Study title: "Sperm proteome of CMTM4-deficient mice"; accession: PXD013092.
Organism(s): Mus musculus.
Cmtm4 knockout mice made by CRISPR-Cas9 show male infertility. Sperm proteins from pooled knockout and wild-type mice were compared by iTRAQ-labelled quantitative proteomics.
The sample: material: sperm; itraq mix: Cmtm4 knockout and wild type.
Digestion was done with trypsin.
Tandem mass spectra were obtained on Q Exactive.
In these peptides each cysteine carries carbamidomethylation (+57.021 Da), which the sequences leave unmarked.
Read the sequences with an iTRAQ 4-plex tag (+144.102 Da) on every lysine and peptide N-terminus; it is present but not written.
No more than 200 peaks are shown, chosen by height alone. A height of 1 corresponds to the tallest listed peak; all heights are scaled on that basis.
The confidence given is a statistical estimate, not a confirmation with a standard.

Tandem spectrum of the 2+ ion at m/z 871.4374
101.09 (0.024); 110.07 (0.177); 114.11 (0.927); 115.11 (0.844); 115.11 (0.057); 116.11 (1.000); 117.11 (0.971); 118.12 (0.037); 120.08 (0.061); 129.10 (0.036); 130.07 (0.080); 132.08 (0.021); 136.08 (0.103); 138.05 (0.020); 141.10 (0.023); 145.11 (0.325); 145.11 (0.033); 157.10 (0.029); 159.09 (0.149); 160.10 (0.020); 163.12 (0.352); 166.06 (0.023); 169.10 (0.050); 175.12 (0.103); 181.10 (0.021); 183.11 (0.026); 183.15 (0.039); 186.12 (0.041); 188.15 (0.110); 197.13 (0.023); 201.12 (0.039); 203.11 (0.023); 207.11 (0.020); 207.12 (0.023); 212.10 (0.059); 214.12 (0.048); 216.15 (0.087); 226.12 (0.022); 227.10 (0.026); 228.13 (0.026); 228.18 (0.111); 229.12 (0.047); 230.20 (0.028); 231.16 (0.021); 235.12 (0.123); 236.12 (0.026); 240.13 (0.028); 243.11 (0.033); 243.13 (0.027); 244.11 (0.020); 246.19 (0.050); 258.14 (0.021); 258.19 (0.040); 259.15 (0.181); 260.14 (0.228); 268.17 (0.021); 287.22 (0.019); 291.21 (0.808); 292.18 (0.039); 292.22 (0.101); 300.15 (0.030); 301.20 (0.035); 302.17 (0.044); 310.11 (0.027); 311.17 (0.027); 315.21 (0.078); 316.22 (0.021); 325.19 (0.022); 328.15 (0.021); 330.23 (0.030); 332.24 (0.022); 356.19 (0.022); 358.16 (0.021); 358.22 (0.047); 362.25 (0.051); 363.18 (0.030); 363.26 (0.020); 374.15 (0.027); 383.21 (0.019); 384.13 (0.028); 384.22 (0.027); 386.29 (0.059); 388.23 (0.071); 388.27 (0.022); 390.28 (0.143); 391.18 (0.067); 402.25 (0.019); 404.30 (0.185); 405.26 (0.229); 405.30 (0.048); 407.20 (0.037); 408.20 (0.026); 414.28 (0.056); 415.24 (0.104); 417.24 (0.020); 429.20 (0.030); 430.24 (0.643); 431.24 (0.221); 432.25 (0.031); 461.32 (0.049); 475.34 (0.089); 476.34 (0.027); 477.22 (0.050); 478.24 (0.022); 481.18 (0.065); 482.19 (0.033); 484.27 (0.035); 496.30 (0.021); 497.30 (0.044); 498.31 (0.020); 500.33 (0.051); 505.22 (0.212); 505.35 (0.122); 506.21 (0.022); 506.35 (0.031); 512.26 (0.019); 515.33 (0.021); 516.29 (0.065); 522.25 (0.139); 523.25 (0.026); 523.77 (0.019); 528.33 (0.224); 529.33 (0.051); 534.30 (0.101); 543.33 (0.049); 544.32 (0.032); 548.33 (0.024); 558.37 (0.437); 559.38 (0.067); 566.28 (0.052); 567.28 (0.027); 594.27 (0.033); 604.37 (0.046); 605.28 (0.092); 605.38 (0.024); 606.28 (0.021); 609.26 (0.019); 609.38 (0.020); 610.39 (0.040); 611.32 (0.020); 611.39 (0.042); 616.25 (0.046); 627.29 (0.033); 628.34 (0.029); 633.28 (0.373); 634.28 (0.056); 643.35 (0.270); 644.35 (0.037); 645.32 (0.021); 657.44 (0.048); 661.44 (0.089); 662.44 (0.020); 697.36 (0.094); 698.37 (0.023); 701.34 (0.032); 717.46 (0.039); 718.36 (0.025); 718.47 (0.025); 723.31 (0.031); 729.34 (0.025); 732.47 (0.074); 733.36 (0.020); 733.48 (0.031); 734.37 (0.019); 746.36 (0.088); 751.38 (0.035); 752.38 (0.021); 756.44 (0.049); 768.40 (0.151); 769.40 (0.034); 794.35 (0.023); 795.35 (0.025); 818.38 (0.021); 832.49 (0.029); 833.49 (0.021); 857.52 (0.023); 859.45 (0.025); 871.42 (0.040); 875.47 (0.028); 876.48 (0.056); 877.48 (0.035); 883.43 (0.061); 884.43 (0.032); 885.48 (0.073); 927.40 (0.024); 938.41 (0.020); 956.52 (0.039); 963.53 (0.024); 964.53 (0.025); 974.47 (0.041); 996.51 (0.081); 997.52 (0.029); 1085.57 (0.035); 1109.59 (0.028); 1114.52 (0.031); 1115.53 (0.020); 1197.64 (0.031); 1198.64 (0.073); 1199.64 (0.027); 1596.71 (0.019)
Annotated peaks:
291.21	y1
405.26	y2
534.30	y3
697.36	y4
768.40	y5
883.43	y6
996.51	y7
1109.59	y8
260.14	b1
391.18	b2
505.22	b3
633.28	b4
746.36	b5
859.45	b6
974.47	b7
388.23	y2-17
516.29	y3-18
751.38	y5-17
733.36	y11-17^2
616.25	b4-17
729.34	b5-17
363.18	a2
477.22	a3
605.28	a4
718.36	a5
300.15	int(LDA)
356.19	int(NQI)
136.08	Y immonium
145.11	intact tag
114.11	reporter
115.11	reporter
115.11	reporter
116.11	reporter
117.11	reporter
118.12	reporter isotope
292.22	y1 isotope
634.28	b4 isotope
698.37	y4 isotope
769.40	y5 isotope
884.43	y6 isotope
997.52	y7 isotope
Candidates:
- DMNQILDAYENK, very strong, 99%
Calculated mass: 1740.8596 Da; Precursor mass error: +0.4 ppm; Share of listed intensity explained: 47%; Cleavages seen: 11 of 11; Protein: Tryptophan--tRNA ligase, cytoplasmic (Wars1, P32921)